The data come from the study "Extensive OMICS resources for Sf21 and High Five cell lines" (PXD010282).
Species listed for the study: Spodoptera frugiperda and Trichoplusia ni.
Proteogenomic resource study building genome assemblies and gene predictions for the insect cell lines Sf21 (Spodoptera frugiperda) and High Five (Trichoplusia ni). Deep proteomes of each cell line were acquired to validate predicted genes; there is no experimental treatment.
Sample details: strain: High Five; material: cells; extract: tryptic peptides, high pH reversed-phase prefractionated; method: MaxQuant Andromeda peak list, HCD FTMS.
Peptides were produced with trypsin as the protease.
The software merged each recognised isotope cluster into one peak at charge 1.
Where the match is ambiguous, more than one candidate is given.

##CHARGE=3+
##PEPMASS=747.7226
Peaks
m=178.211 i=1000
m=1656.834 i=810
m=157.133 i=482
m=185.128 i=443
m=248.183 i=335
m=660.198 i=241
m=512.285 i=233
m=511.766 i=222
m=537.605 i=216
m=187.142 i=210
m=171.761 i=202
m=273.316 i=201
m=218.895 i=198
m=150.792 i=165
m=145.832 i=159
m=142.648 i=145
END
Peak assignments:
512.29  y4
1656.83  y14
185.13  b2
157.13  a2
Sequences that fit:
1. ALLATDPAYDNLVQLMDHLK | low, 60%
Observed mass: 2240.146 Da